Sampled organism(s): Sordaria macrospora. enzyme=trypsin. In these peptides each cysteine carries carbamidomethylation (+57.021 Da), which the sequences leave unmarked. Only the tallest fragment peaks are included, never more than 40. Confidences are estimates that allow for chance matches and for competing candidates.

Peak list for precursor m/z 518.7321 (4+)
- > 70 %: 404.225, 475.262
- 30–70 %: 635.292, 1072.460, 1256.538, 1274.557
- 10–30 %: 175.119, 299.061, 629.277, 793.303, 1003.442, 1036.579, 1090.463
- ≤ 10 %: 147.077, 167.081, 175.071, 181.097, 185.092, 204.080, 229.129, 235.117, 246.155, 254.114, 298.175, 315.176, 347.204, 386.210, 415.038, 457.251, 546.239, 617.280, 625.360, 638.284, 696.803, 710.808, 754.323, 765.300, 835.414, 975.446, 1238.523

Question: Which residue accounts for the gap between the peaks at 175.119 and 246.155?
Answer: The residue matching the gap of 71.036 is alanine (A), residue mass 71.037.

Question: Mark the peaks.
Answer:
| m/z | ion |
|---|---|
| 175.119 | y1 +R |
| 246.155 | y2 +A |
| 347.204 | y3 +T |
| 404.225 | y4 +G |
| 475.262 | y5 +A |
| 635.292 | y6 +C |
| 175.071 | b2 +SS |
| 793.303 | b7 |
| 1003.442 | b9 +PL |
| 1090.463 | b10 +S |
| 1274.557 | b12 +PS |
| 229.129 | y2-NH3 |
| 386.210 | y4-H2O |
| 457.251 | y5-H2O |
| 617.280 | y6-H2O |
| 1072.460 | b10-H2O |
| 1256.538 | b12-H2O |
| 147.077 | a2 |
| 975.446 | a9 |
| 167.081 | SP-H2O internal |
| 185.092 | SP internal |
| 235.117 | PH internal |
| 298.175 | PLS internal |

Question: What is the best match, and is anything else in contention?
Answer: SSSCPHHPLSPSYCAGTAR
Assignment confidence: 99%
Other possibilities: -